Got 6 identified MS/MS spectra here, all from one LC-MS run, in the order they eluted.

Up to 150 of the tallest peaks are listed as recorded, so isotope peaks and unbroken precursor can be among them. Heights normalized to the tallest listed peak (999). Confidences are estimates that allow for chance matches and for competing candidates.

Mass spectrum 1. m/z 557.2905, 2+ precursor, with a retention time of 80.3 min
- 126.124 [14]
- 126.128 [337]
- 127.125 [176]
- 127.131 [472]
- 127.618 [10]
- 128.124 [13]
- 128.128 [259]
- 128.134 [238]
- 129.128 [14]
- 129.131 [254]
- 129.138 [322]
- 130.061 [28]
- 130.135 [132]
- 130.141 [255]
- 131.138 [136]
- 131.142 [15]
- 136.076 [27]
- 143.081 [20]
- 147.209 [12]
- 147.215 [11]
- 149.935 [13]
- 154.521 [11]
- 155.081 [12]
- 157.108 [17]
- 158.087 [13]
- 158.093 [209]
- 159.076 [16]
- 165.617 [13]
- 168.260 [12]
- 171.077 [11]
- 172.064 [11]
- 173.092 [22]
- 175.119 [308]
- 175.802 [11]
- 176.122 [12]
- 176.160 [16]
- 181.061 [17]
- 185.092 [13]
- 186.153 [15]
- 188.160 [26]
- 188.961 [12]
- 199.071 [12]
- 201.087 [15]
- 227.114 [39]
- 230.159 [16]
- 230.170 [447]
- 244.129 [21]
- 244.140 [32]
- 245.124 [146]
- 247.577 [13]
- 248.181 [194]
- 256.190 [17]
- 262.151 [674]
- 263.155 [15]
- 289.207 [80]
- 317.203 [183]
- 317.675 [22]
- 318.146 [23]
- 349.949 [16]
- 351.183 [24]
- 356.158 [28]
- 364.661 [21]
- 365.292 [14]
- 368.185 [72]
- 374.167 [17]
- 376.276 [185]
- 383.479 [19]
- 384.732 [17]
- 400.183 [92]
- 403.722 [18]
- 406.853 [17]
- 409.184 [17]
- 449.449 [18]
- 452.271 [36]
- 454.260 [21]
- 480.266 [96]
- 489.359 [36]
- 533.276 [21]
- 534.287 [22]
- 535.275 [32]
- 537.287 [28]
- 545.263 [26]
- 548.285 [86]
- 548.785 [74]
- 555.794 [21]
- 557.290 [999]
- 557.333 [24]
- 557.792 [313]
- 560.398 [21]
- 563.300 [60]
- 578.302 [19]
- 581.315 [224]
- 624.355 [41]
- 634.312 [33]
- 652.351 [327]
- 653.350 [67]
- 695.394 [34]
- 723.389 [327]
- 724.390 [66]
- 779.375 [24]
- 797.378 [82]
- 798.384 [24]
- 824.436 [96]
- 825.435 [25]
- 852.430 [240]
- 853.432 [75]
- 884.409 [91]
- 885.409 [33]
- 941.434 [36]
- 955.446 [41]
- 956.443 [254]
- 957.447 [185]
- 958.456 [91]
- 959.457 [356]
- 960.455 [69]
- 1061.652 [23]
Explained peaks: 175.119 y1, 262.151 y2, 634.312 y6, 797.378 y7, 317.203 b1, 480.266 b2, 581.315 b3, 652.351 b4, 723.389 b5, 852.430 b6, 157.108 y1-H2O, 158.093 y1-NH3, 244.140 y2-H2O, 245.124 y2-NH3, 374.167 y3-NH3, 779.375 y7-H2O, 563.300 b3-H2O, 289.207 a1, 452.271 a2, 624.355 a4, 695.394 a5, 824.436 a6, 548.285 precursor-H2O 2+, 557.290 precursor 2+, 143.081 int AA, 155.081 int TA-H2O, 173.092 int TA, 201.087 int AE, 244.129 int TAA, 136.076 Imm-Y, 230.170 whole tag, 126.124 reporter, 126.128 reporter, 127.125 reporter, 127.131 reporter, 128.124 reporter, 128.128 reporter, 128.134 reporter, 129.128 reporter, 129.131 reporter, 129.138 reporter, 130.135 reporter, 130.141 reporter, 131.138 reporter, 131.142 reporter, 176.122 y1 M+1, 263.155 y2 M+1, 548.785 precursor-H2O 2+ M+1, 557.792 precursor 2+ M+1, 653.350 b4 M+1, 724.390 b5 M+1, 798.384 y7 M+1, 825.435 a6 M+1, 853.432 b6 M+1
Hits:
- [TMT6plex]-SYTAAESR - 0.99

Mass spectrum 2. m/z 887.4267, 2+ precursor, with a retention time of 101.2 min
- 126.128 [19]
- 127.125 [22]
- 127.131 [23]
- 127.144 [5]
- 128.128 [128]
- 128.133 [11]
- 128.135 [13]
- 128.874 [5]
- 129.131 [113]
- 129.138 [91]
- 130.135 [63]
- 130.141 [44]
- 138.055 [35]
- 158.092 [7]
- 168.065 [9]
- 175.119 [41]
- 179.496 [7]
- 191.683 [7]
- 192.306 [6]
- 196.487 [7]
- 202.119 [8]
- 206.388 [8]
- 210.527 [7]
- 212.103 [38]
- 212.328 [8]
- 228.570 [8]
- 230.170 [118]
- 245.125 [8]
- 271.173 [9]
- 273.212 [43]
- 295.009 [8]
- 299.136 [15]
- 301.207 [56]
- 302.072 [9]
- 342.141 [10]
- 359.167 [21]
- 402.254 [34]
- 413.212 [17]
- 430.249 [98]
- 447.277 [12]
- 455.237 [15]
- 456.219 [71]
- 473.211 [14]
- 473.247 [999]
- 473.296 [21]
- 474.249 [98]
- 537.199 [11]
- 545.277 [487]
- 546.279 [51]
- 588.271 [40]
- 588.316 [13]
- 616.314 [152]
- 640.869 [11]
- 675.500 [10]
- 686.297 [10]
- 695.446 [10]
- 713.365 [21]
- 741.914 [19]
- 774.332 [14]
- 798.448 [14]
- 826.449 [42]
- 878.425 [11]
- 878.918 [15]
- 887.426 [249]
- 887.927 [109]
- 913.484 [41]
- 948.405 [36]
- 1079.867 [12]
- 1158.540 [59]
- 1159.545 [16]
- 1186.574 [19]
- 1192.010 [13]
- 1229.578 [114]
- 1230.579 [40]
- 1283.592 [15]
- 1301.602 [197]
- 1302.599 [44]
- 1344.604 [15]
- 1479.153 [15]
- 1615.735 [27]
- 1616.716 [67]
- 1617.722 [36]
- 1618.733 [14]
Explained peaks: 175.119 y1, 473.247 y4, 588.271 y5, 774.332 y7, 948.405 y9, 1158.540 y11, 1229.578 y12, 1344.604 y13, 301.207 b1, 430.249 b2, 545.277 b3, 616.314 b4, 713.365 b5, 826.449 b6, 913.484 b7, 1186.574 b10, 1301.602 b11, 158.092 y1-NH3, 245.125 y2-NH3, 359.167 y3-NH3, 455.237 y4-H2O, 456.219 y4-NH3, 1283.592 b11-H2O, 273.212 a1, 402.254 a2, 588.316 a4, 878.425 precursor-H2O 2+, 878.918 precursor-NH3 2+, 887.426 precursor 2+, 212.103 int PN, 299.136 int PNS, 230.170 whole tag, 126.128 reporter, 127.125 reporter, 127.131 reporter, 128.128 reporter, 128.133 reporter, 128.135 reporter, 129.131 reporter, 129.138 reporter, 130.135 reporter, 130.141 reporter, 474.249 y4 M+1, 546.279 b3 M+1, 887.927 precursor 2+ M+1, 1159.545 y11 M+1, 1230.579 y12 M+1, 1302.599 b11 M+1
Hits:
- [TMT6plex]-AEDAPLSSGEDPNSR - 0.99

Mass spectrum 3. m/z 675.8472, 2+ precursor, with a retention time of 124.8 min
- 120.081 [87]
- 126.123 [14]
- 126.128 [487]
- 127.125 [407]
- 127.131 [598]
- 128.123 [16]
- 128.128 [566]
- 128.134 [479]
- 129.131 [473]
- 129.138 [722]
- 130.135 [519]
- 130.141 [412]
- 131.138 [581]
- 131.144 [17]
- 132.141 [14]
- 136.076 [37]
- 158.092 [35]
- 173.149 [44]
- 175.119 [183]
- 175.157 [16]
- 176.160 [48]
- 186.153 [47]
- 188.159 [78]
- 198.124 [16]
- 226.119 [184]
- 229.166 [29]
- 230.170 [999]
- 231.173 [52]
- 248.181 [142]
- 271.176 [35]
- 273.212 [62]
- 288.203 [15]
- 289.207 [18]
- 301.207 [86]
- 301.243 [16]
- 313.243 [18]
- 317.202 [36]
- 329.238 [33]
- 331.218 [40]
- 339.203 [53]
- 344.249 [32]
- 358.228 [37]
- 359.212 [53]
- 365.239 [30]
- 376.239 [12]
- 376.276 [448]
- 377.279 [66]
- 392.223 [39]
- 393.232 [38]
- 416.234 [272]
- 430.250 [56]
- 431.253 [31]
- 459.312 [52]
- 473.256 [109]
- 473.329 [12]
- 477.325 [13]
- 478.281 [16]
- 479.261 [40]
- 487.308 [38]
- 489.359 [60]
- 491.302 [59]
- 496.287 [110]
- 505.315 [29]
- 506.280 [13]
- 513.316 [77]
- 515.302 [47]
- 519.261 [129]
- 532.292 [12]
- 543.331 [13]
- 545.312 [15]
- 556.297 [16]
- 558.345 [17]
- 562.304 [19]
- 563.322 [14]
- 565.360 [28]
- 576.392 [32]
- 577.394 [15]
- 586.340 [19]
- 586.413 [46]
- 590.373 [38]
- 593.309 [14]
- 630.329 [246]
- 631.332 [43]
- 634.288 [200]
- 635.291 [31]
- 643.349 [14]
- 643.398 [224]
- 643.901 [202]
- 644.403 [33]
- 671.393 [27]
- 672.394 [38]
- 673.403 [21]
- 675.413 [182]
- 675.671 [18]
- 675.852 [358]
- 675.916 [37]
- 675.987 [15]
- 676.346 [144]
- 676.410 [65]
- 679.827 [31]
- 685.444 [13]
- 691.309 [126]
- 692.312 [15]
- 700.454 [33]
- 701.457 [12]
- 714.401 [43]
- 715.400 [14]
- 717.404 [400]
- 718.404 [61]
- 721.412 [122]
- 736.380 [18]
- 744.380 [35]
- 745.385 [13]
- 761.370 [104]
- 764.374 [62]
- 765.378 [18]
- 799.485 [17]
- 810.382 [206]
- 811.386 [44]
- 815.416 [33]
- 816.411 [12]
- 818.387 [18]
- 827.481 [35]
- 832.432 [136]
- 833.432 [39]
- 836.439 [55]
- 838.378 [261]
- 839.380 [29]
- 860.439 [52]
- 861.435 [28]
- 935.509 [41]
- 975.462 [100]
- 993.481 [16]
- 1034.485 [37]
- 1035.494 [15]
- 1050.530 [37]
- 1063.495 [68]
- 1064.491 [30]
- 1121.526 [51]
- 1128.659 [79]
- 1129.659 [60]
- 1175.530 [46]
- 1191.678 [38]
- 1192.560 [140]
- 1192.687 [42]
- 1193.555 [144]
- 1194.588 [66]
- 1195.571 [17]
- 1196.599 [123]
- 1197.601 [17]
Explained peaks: 175.119 y1, 288.203 y2, 513.316 y4, 717.404 y6, 832.432 y7, 1034.485 y9, 317.202 b1, 519.261 b3, 634.288 b4, 691.309 b5, 838.378 b6, 1063.495 b8, 158.092 y1-NH3, 271.176 y2-NH3, 496.287 y4-NH3, 289.207 a1, 376.239 a2, 810.382 a6, 1035.494 a8, 339.203 int PQI, 120.081 Imm-F, 230.170 whole tag, 126.123 reporter, 126.128 reporter, 127.125 reporter, 127.131 reporter, 128.123 reporter, 128.128 reporter, 128.134 reporter, 129.131 reporter, 129.138 reporter, 130.135 reporter, 130.141 reporter, 131.138 reporter, 131.144 reporter, 132.141 reporter M+1, 231.173 whole tag M+1, 635.291 b4 M+1, 692.312 b5 M+1, 718.404 y6 M+1, 811.386 a6 M+1, 833.432 y7 M+1, 839.380 b6 M+1, 1064.491 b8 M+1
Hits:
- [TMT6plex]-SSDDGFPQIR - 0.99
Apparently also in the isolation window: [TMT6plex]-ADVDMVDK[TMT6plex], charge 2, m/z 675.87; its peaks: 376.276 y1, 416.234 b2, 491.302 y2, 515.302 b3, 590.373 y3, 630.329 b4, 721.412 y4, 761.370 b5, 836.439 y5, 860.439 b6, 935.509 y6, 975.462 b7, 1050.530 y7

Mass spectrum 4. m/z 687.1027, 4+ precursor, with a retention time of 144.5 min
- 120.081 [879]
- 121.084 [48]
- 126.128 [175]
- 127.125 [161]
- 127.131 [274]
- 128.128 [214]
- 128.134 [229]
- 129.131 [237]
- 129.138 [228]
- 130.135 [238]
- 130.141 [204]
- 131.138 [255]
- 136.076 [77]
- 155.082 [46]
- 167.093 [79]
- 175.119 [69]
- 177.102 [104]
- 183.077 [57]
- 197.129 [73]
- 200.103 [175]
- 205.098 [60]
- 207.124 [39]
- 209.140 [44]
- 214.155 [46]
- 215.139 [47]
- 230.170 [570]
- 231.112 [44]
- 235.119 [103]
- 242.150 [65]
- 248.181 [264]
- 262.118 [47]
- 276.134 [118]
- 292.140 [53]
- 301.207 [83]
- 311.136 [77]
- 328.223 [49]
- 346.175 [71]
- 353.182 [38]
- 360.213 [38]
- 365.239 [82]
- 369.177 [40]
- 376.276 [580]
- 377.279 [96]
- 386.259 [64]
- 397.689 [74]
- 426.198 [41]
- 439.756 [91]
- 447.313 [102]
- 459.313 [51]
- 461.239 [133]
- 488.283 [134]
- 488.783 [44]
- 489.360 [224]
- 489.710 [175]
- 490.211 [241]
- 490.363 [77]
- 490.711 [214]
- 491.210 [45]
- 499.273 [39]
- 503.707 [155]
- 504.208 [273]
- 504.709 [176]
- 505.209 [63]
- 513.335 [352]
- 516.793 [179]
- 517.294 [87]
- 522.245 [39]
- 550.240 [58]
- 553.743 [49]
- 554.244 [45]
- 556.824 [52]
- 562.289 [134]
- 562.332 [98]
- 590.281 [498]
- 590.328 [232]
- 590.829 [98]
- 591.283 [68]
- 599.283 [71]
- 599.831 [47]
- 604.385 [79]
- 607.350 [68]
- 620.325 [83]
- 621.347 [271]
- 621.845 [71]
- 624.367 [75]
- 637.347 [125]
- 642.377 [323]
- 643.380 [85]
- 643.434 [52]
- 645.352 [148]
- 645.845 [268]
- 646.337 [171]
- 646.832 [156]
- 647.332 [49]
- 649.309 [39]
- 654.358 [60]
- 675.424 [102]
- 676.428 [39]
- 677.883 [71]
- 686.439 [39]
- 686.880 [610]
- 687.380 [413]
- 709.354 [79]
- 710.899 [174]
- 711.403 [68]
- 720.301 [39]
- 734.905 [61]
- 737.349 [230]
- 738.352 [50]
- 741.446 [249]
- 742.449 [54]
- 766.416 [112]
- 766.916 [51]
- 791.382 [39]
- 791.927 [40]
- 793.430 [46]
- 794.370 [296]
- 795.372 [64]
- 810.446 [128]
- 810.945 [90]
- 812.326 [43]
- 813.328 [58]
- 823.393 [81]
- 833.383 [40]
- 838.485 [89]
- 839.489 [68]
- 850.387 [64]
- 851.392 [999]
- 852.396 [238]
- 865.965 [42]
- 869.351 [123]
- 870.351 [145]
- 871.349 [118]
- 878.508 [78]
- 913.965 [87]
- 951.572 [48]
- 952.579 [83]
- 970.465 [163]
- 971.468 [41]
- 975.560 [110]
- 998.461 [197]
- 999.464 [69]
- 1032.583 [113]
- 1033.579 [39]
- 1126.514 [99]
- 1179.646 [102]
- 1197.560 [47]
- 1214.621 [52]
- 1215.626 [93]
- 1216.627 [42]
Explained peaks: 376.276 y1, 513.335 y2, 642.377 y3, 741.446 y4, 878.508 y5, 439.756 y5 2+, 975.560 y6, 488.283 y6 2+, 1032.583 y7, 516.793 y7 2+, 1179.646 y8, 590.328 y8 2+, 654.358 y9 2+, 710.899 y10 2+, 810.446 y12 2+, 301.207 b1, 461.239 b2, 590.281 b3, 737.349 b4, 794.370 b5, 851.392 b6, 998.461 b7, 1126.514 b8, 1197.560 b9, 624.367 y3-H2O, 645.352 y9-H2O 2+, 645.845 y9-NH3 2+, 766.416 y11-NH3 2+, 865.965 y13-NH3 2+, 833.383 b6-H2O, 562.289 a3, 709.354 a4, 823.393 a6, 970.465 a7, 155.082 int GP, 177.102 int FG-CO, 200.103 int QA, 205.098 int FG, 207.124 int PH-CO, 214.155 int QI-CO, 235.119 int PH, 242.150 int QI, 262.118 int FGG, 276.134 int FQ, 292.140 int GPH, 120.081 Imm-F, 230.170 whole tag, 126.128 reporter, 127.125 reporter, 127.131 reporter, 128.128 reporter, 128.134 reporter, 129.131 reporter, 129.138 reporter, 130.135 reporter, 130.141 reporter, 131.138 reporter, 121.084 Imm-F M+1, 377.279 y1 M+1, 488.783 y6 2+ M+1, 517.294 y7 2+ M+1, 590.829 y8 2+ M+1, 591.283 b3 M+1, 643.380 y3 M+1, 711.403 y10 2+ M+1, 738.352 b4 M+1, 742.449 y4 M+1, 766.916 y11-NH3 2+ M+1, 795.372 b5 M+1, 810.945 y12 2+ M+1, 852.396 b6 M+1, 971.468 a7 M+1, 999.464 b7 M+1, 1033.579 y7 M+1
Hits:
- [TMT6plex]-AC[Carbamidomethyl]EFGGFQAQIQFGPHVEHK[TMT6plex] - 0.99

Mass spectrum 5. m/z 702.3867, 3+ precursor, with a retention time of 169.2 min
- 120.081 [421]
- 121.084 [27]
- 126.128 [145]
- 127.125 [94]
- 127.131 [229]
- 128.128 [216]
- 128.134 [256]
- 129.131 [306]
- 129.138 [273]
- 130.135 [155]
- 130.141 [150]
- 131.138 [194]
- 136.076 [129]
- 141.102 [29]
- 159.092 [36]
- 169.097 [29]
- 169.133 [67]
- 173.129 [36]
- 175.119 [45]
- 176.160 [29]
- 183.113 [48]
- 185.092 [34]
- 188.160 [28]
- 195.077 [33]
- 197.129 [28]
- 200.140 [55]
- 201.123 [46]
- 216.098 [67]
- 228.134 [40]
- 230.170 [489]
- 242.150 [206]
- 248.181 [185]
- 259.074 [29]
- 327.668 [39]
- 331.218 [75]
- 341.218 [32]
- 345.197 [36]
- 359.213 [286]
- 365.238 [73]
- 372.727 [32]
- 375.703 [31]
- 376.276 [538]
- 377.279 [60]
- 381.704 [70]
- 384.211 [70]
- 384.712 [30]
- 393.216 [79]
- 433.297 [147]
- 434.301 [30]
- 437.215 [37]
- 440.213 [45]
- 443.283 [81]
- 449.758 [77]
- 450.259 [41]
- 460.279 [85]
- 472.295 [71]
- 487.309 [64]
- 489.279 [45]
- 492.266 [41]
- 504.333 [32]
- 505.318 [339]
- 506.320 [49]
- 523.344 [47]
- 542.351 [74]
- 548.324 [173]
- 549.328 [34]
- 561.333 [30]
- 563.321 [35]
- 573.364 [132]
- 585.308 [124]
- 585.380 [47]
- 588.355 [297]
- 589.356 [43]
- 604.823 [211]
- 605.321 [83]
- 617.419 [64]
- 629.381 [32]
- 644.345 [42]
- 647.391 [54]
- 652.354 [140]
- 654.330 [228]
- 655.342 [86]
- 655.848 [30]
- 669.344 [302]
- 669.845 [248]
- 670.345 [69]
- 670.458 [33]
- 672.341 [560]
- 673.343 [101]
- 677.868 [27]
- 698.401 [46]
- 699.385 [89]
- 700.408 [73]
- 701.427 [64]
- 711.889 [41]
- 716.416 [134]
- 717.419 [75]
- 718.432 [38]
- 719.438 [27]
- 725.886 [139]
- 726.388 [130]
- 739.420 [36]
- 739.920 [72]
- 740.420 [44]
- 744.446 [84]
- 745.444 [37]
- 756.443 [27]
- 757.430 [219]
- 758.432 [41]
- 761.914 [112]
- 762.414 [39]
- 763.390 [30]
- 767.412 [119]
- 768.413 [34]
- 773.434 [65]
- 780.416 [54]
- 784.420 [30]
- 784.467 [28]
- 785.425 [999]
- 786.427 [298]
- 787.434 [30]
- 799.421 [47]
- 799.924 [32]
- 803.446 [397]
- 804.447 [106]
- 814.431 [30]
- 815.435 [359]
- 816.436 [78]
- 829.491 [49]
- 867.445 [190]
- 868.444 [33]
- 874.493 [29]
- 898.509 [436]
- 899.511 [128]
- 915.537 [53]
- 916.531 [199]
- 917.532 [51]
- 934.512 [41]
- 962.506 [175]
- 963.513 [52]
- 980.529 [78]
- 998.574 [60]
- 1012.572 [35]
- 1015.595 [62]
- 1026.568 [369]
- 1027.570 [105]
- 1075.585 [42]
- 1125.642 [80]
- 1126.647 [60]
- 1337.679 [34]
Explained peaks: 376.276 y1, 505.318 y2, 652.354 y3, 780.416 y4, 867.445 y5, 980.529 y6, 359.213 b1, 585.308 b3, 672.341 b4, 785.425 b5, 898.509 b6, 1026.568 b7, 1125.642 b8, 487.309 y2-H2O, 588.355 y3-CH4SO, 716.416 y4-CH4SO, 763.390 y4-NH3, 381.704 y4-H2O 2+, 803.446 y5-CH4SO, 916.531 y6-CH4SO, 1015.595 y7-CH4SO, 654.330 b4-H2O, 767.412 b5-H2O, 331.218 a1, 644.345 a4, 757.430 a5, 998.574 a7, 173.129 int SI-CO, 183.113 int SI-H2O, 200.140 int QV-CO, 201.123 int SI, 216.098 int SQ, 228.134 int QV, 242.150 int LQ, 341.218 int LQV, 230.170 whole tag, 126.128 reporter, 127.125 reporter, 127.131 reporter, 128.128 reporter, 128.134 reporter, 129.131 reporter, 129.138 reporter, 130.135 reporter, 130.141 reporter, 131.138 reporter, 377.279 y1 M+1, 506.320 y2 M+1, 589.356 y3-CH4SO M+1, 673.343 b4 M+1, 717.419 y4-CH4SO M+1, 758.432 a5 M+1, 768.413 b5-H2O M+1, 786.427 b5 M+1, 787.434 b5 M+2, 804.447 y5-CH4SO M+1, 868.444 y5 M+1, 899.511 b6 M+1, 917.532 y6-CH4SO M+1, 1027.570 b7 M+1, 1126.647 b8 M+1
Hits:
- [TMT6plex]-EPESILQVLSQM[Oxidation]EK[TMT6plex] - 0.99

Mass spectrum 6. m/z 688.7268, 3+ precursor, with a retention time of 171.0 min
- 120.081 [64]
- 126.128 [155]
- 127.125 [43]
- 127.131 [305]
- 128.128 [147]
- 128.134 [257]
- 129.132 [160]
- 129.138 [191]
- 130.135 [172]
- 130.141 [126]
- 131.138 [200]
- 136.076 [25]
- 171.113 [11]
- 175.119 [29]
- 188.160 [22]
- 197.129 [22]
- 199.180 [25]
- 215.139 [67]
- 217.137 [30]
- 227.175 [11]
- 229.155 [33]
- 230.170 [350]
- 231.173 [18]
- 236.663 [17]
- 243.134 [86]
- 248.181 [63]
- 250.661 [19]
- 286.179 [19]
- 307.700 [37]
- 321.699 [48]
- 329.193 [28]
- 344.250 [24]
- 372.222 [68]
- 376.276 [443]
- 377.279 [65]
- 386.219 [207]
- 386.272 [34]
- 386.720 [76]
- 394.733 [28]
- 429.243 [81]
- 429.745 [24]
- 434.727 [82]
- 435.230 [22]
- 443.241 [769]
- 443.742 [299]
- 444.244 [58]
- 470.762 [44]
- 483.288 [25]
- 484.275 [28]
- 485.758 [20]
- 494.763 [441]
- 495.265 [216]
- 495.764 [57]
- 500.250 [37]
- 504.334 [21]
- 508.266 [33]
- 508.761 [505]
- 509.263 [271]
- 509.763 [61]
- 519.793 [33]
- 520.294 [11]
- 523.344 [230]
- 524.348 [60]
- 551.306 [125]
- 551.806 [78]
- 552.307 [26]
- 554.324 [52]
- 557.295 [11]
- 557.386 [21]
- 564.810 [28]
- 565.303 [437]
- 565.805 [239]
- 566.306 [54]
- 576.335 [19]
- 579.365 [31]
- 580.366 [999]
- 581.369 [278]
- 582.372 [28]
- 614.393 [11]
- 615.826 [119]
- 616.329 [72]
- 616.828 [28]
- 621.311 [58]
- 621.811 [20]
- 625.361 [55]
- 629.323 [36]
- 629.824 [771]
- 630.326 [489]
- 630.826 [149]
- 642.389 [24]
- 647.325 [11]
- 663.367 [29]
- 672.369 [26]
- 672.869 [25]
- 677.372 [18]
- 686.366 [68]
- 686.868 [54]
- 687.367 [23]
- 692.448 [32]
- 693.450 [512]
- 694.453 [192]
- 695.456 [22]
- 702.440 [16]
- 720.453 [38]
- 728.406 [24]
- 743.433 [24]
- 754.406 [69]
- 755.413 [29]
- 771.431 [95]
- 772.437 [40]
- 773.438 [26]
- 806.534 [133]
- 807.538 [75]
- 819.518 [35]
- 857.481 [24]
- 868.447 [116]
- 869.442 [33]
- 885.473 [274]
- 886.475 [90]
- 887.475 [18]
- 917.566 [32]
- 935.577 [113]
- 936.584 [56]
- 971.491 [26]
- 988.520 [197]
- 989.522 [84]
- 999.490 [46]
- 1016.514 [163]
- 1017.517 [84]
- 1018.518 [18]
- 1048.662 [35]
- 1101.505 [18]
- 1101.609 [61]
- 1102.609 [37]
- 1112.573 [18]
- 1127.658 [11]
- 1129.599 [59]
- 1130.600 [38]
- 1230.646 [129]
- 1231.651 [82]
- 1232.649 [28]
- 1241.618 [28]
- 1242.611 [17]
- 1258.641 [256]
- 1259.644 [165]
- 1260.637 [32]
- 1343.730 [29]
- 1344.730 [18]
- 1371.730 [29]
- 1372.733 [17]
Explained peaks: 376.276 y1, 523.344 y2, 580.366 y3, 693.450 y4, 806.534 y5, 935.577 y6, 1048.662 y7, 386.272 b1, 250.661 b2 2+, 286.179 b3 2+, 642.389 b4, 321.699 b4 2+, 771.431 b5, 386.219 b5 2+, 885.473 b6, 443.241 b6 2+, 1016.514 b7, 508.761 b7 2+, 1129.599 b8, 565.303 b8 2+, 1258.641 b9, 629.824 b9 2+, 1371.730 b10, 686.366 b10 2+, 917.566 y6-H2O, 483.288 b2-NH3, 554.324 b3-NH3, 625.361 b4-NH3, 754.406 b5-NH3, 868.447 b6-NH3, 434.727 b6-NH3 2+, 999.490 b7-NH3, 500.250 b7-NH3 2+, 1112.573 b8-NH3, 1241.618 b9-NH3, 621.311 b9-NH3 2+, 614.393 a4, 743.433 a5, 857.481 a6, 988.520 a7, 1101.609 a8, 1230.646 a9, 1343.730 a10, 171.113 int LG, 199.180 int IL-CO, 215.139 int LE-CO, 227.175 int IL, 243.134 int LE, 120.081 Imm-F, 230.170 whole tag, 126.128 reporter, 127.125 reporter, 127.131 reporter, 128.128 reporter, 128.134 reporter, 129.132 reporter, 129.138 reporter, 130.135 reporter, 130.141 reporter, 131.138 reporter, 231.173 whole tag M+1, 377.279 y1 M+1, 386.720 b5 2+ M+1, 435.230 b6-NH3 2+ M+1, 443.742 b6 2+ M+1, 444.244 b6 2+ M+2, 509.263 b7 2+ M+1, 509.763 b7 2+ M+2, 524.348 y2 M+1, 565.805 b8 2+ M+1, 566.306 b8 2+ M+2, 581.369 y3 M+1, 582.372 y3 M+2, 621.811 b9-NH3 2+ M+1, 630.326 b9 2+ M+1, 630.826 b9 2+ M+2, 686.868 b10 2+ M+1, 687.367 b10 2+ M+2, 694.453 y4 M+1, 695.456 y4 M+2, 755.413 b5-NH3 M+1, 772.437 b5 M+1, 773.438 b5 M+2, 807.538 y5 M+1, 886.475 b6 M+1, 887.475 b6 M+2, 936.584 y6 M+1, 989.522 a7 M+1, 1017.517 b7 M+1, 1018.518 b7 M+2, 1102.609 a8 M+1, 1130.600 b8 M+1, 1231.651 a9 M+1, 1232.649 a9 M+2, 1242.611 b9-NH3 M+1, 1259.644 b9 M+1, 1260.637 b9 M+2, 1344.730 a10 M+1, 1372.733 b10 M+1
Hits:
- [TMT6plex]-RNAAENMLEILGFK[TMT6plex] - 0.99

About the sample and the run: The sample was prepared from Homo sapiens. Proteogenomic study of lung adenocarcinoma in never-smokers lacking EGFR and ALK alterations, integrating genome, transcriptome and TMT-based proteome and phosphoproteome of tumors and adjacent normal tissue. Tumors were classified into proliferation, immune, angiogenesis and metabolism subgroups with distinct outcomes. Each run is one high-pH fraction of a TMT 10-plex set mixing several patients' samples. The sample was digested using trypsin. Run on Q Exactive, fragmented with HCD.